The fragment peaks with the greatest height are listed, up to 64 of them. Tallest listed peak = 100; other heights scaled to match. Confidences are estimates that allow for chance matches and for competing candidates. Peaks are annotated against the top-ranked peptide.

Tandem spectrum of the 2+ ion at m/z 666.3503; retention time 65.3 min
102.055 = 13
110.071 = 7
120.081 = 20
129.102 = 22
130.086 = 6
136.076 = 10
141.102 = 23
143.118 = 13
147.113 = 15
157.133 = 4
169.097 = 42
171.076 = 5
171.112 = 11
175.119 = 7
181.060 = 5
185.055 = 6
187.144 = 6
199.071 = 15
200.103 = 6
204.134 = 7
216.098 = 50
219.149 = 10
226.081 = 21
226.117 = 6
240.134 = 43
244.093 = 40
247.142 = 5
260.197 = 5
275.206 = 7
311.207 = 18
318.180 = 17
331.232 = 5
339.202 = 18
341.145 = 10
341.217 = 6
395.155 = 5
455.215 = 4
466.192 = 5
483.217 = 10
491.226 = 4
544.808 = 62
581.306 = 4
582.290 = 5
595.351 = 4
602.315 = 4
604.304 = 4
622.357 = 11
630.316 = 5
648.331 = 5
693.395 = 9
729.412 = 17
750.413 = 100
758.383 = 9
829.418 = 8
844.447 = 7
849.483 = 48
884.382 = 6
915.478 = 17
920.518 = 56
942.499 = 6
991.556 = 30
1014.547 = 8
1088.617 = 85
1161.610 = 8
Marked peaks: y1 147.113; y2 260.197; y3 331.232; y5 622.357; y6 693.395; y7 750.413; y8 849.483; y9 920.518; y10 991.556; y11 1088.617; y11++ 544.808; b2 244.093; b3 341.145; b5 483.217; b6 582.290; y1-H2O 129.102; y1-NH3 130.086; b2-H2O 226.081; b4-NH3 395.155; b5-NH3 466.192; a2 216.098; internal-PA-CO 141.102; internal-AV-CO 143.118; internal-PA 169.097; internal-AV 171.112; internal-QA 200.103; internal-PAA 240.134; internal-PAAV 339.202; E immonium 102.055; Y immonium 136.076
What it could be:
* NEPAAVGAYQALK | 99%
Modifications: none
Chemical formula: C59H94N16O19
Calculated monoisotopic mass: 1330.6881 Da
Matched intensity: 74%
Cleavages seen: 10 of 12
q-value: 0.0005
Precursor neutral mass: 1330.686 Da
Peptide ends: one end was not made by the enzyme
Residues the ladder does not order: N1-E2, Y9-Q10

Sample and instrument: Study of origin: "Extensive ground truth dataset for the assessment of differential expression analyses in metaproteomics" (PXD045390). The protease here was trypsin. Mass spectrometer Orbitrap Exploris 480, fragmentation HCD.